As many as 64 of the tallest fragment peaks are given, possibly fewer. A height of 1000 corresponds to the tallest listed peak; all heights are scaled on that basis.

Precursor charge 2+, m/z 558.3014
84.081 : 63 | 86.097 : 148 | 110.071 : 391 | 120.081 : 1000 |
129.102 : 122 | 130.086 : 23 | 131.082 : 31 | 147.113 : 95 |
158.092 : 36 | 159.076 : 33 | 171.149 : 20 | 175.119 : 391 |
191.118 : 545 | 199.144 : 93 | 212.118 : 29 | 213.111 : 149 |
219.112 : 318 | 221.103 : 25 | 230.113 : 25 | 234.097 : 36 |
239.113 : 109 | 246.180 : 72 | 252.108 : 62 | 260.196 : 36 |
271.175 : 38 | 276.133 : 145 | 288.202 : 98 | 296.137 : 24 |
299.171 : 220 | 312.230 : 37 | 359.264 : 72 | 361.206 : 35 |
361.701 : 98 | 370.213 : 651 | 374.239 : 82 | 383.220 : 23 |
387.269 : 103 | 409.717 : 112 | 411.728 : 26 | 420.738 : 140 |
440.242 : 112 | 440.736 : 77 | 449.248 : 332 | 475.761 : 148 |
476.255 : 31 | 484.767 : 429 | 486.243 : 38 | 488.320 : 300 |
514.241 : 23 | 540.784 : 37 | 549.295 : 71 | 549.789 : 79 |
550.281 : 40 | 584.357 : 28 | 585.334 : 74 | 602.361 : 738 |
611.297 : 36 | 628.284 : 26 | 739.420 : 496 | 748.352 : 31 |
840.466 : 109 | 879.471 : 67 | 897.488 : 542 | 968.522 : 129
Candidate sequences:
  FAGTHNTVIR [almost certain]
Mods: none
Calculated mass: 1114.5883 Da
Matched intensity: 85%
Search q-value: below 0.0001
Observed mass: 1114.588 Da
Fragment assignments: immonium L/I (86.097), immonium H (110.071), immonium F (120.081), GT-28 internal (131.082), y1-17 (158.092), GT internal (159.076), y1 (175.119), a2 (191.118), b2 (219.112), TH-18 internal (221.103), AGT internal (230.113), TH internal (239.113), HN internal (252.108), y2-17 (271.175), b3 (276.133), y2 (288.202), GTH internal (296.137), y6-18^2+ (361.206), y6-17^2+ (361.701), y6^2+ (370.213), y3 (387.269), y7-18^2+ (411.728), y7^2+ (420.738), y8-18^2+ (440.242), y8-17^2+ (440.736), y8^2+ (449.248), y9-18^2+ (475.761), y9-17^2+ (476.255), y9^2+ (484.767), a5 (486.243), y4 (488.320), b5 (514.241), parent-18^2+ (549.295), parent-17^2+ (549.789), y5-17 (585.334), y5 (602.361), b6 (628.284), y6 (739.420), y7 (840.466), y8-18 (879.471), y8 (897.488), y9 (968.522)

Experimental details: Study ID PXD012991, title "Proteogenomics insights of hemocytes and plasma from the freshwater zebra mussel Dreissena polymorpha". Sample from Dreissena polymorpha. Enzymatic digestion was performed using trypsin. Mass spectrometer: Q Exactive.